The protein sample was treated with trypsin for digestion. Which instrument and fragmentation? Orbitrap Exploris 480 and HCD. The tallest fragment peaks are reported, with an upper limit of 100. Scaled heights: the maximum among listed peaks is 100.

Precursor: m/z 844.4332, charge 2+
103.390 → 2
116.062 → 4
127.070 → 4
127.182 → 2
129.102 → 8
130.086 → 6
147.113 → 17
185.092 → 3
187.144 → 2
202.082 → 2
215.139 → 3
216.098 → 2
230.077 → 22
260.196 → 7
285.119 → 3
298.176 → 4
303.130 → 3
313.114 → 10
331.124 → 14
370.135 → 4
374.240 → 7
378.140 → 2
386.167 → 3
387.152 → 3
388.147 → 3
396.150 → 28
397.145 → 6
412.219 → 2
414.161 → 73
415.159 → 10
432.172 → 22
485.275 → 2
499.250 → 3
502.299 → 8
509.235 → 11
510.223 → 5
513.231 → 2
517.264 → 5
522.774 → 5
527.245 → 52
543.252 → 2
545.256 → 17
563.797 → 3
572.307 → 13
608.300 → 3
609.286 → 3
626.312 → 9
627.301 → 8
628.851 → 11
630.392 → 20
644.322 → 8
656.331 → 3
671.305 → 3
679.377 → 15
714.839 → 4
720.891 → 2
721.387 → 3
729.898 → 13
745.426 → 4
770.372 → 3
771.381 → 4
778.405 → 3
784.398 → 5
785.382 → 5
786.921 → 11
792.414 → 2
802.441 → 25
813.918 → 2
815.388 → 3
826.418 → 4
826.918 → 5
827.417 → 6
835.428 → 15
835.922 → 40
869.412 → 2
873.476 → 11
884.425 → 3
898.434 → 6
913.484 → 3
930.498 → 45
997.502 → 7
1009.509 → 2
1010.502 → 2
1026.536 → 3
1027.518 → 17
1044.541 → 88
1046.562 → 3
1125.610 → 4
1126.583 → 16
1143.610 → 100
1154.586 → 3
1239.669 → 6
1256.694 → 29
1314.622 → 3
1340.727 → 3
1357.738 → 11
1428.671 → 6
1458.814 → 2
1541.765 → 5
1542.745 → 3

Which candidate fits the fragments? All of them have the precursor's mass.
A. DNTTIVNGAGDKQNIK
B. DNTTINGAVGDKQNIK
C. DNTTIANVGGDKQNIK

A
b and y ions matched: 30 for A, 25 for B and 25 for C.

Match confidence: firm
Ion assignments: y(1)-H2O (129.10); y(1)-NH3 (130.09); y(1) (147.11); int(TI-CO) (187.14); a(2) (202.08); int(TI) (215.14); int(NT) (216.10); b(2) (230.08); y(2) (260.20); a(3) (303.13); b(3)-H2O (313.11); b(3) (331.12); y(3) (374.24); b(4)-H2O (414.16); b(4) (432.17); y(4)-NH3 (485.28); y(4) (502.30); a(5) (517.26); y(10)^2+ (522.77); b(5)-H2O (527.25); b(5) (545.26); y(11)-NH3^2+ (563.80); y(11)^2+ (572.31); b(6)-H2O (626.31); b(6)-NH3 (627.30); y(12)^2+ (628.85); y(5) (630.39); b(6) (644.32); y(13)^2+ (679.38); b(14)^2+ (714.84); y(14)-H2O^2+ (720.89); y(14)-NH3^2+ (721.39); y(14)^2+ (729.90); y(6) (745.43); b(15)^2+ (771.38); y(15)-NH3^2+ (778.41); y(15)^2+ (786.92); y(7) (802.44); b(8) (815.39); precursor-H2O^2+ (835.43); precursor-NH3^2+ (835.92); y(8) (873.48); y(9) (930.50); y(10)-H2O (1026.54); y(10)-NH3 (1027.52); y(10) (1044.54); y(11)-H2O (1125.61); y(11)-NH3 (1126.58); y(11) (1143.61); y(12)-NH3 (1239.67); y(12) (1256.69); b(13) (1314.62); y(13)-NH3 (1340.73); y(13) (1357.74); b(14) (1428.67); b(15) (1541.77)